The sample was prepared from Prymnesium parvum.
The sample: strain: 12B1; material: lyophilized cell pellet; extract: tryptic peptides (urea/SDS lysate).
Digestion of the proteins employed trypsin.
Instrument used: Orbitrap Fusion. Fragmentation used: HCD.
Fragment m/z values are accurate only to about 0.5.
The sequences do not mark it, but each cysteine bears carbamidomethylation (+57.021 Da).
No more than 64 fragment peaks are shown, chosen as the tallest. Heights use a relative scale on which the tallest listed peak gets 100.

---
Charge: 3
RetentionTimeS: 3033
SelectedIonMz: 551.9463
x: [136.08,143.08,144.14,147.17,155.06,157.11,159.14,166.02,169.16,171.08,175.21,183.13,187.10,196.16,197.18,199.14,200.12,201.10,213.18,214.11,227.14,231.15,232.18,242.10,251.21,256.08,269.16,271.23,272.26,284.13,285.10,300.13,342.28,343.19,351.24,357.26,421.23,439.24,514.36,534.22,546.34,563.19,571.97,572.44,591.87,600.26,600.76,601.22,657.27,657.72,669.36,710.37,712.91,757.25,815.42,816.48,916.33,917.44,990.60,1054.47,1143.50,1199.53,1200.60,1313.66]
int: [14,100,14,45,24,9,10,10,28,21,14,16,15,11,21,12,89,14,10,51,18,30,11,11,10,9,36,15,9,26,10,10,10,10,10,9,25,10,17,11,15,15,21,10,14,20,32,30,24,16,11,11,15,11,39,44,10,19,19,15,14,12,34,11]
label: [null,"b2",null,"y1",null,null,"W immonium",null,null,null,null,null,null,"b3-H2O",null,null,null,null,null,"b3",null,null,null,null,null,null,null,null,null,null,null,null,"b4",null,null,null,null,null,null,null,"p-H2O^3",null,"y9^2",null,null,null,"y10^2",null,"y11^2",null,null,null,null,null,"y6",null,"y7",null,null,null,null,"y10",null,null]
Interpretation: AAAQIGPETPNRWDK, 99%
Mods: none
Formula: C72H112N22O23
Error: -6.0 ppm
Share of listed intensity explained: 29%
Bond coverage: 8 of 14
Protein's organism: Prymnesium parvum